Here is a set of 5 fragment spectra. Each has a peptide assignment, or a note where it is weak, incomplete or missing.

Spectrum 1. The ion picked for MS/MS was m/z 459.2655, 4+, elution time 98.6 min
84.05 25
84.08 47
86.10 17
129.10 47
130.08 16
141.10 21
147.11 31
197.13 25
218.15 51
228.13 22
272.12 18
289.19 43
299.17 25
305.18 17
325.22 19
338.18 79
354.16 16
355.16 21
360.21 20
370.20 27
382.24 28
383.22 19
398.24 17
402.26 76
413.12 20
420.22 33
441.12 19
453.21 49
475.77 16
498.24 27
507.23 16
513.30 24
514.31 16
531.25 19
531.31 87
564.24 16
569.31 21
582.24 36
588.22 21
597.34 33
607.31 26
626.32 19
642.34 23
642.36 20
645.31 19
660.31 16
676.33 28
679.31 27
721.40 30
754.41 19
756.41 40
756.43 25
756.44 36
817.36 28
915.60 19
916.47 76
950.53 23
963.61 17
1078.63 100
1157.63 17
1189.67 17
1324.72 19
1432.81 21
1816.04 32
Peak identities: y1 = 147.11, y2 = 218.15, y3 = 289.19, y4 = 402.26, y5 = 531.31, y7 = 756.43, y12 = 1324.72, b3 = 382.24, b8 = 963.61, b9 = 1078.63, b9+++ = 360.21, b12 = 1432.81, y1-H2O = 129.10, y1-NH3 = 130.08, y5-H2O = 513.30, y6-NH3 = 642.34, y7-NH3++ = 370.20, b10-H2O = 1157.63, internal PVK = 325.22, internal PQE = 355.16, imm E-H2O = 84.05, imm K-NH3 = 84.08
Proposed sequence: (cam)-KPVKPVKEDPQELAAK - 45% or KPVK(cam)PVKEDPQELAAK - 10% or KPVKPVK(cam)EDPQELAAK - 5% or K(cam)PVKPVKEDPQELAAK - 5%

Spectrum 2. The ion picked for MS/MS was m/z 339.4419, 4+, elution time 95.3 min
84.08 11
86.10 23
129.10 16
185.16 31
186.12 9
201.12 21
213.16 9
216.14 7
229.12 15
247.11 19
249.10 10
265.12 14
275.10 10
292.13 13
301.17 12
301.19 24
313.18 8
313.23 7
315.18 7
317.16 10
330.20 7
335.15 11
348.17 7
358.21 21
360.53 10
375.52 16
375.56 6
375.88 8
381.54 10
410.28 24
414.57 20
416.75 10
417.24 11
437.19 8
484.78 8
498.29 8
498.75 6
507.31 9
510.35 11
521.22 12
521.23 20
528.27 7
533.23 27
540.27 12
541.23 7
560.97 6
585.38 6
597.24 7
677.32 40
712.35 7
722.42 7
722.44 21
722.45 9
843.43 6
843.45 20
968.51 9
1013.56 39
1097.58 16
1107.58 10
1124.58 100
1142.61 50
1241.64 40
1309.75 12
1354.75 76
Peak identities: y3 = 301.19, y5 = 585.38, y6 = 722.44, y8 = 1013.56, y9 = 1142.61, y9+++ = 381.54, y10+++ = 414.57, b2 = 213.16, y1-H2O = 129.10, y2-H2O = 186.12, y7-NH3++ = 417.24, y9-H2O = 1124.58, a1 = 86.10, a2 = 185.16, prec = 1354.75, imm K-NH3 = 84.08
Proposed sequence: IVEYQHVK(cam)PGK - 25% or IVEYQH(cam)VKPGK - 10%

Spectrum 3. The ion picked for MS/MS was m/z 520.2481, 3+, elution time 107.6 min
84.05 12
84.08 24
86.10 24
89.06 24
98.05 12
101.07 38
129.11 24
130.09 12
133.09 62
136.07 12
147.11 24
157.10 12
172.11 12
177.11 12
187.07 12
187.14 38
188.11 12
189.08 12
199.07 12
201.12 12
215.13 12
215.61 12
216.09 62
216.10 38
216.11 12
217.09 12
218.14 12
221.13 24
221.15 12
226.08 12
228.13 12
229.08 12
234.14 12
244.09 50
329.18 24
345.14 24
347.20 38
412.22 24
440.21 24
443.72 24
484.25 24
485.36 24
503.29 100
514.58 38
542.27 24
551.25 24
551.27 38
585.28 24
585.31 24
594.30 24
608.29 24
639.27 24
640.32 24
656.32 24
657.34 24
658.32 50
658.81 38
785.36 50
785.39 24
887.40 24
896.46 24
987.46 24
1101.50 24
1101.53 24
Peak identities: y1 = 147.11, y2 = 218.14, y3 = 347.20, y4 = 484.25, y5 = 585.31, y6 = 656.32, y7 = 785.39, y8++ = 443.72, y9 = 987.46, y10 = 1101.53, y10++ = 551.27, y12++ = 658.32, b2 = 244.09, b3 = 345.14, y1-NH3 = 130.09, y2-NH3 = 201.12, y3-H2O = 329.18, y10-H2O++ = 542.27, b2-H2O = 226.08, b4-H2O = 440.21, a1 = 101.07, a2 = 216.10, prec-NH3+++ = 514.58, imm E-H2O = 84.05, imm K-NH3 = 84.08, y12++ iso1 = 658.81
Proposed sequence: (cam)-ADTINTTEATHEAK - 60% or AD(cam)TINTTEATHEAK - 10%

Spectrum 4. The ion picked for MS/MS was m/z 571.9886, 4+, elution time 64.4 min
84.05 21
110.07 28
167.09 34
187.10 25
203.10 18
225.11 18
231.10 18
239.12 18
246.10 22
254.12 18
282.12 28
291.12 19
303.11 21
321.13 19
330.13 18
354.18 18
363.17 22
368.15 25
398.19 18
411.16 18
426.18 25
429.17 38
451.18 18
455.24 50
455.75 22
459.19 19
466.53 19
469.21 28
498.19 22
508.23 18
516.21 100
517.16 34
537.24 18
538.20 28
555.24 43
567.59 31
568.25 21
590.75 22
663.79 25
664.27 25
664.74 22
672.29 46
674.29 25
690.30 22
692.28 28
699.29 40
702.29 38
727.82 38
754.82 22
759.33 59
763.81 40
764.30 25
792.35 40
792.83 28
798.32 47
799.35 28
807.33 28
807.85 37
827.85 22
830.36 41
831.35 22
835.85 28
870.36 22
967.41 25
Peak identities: nothing assigned
Proposed sequence: no confident match

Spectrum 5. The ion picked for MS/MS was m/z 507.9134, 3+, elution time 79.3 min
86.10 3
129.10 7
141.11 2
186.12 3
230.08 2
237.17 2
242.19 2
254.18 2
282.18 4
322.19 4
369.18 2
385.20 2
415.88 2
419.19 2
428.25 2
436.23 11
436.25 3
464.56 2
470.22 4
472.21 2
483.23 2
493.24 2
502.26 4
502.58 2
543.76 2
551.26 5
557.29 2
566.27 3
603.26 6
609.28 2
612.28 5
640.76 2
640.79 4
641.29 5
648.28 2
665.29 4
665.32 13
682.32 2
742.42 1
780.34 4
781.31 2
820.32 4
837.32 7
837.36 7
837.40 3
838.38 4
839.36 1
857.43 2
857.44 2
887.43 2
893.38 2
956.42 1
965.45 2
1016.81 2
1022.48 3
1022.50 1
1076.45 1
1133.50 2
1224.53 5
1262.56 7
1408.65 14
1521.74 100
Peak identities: y2 = 322.19, y3 = 436.23, y4 = 551.26, y5 = 665.29, y6 = 780.34, y7 = 837.36, y7++ = 419.19, y8 = 965.45, y8++ = 483.23, y10++ = 612.28, b3 = 428.25, b4 = 557.29, b6 = 742.42, b7 = 857.43, b9++ = 543.76, y5-NH3 = 648.28, y7-NH3 = 820.32, y9-H2O = 1076.45, y10-H2O++ = 603.26, b2-NH3 = 282.18, b2-H2O++ = 141.11, b11-H2O++ = 665.32, prec-NH3+++ = 502.26, prec = 1521.74, imm L/I = 86.10
Proposed sequence: (cam)-LKEEKGDNDNFR - 60% or LKE(cam)EKGDNDNFR - 10% or LK(cam)EEKGDNDNFR - 5%

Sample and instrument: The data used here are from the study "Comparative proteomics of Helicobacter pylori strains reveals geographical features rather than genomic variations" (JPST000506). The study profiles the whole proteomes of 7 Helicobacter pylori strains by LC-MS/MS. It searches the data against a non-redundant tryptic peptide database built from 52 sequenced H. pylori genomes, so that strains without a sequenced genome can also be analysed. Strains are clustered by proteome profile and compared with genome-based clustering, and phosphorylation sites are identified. Peptides were generated by digestion with trypsin.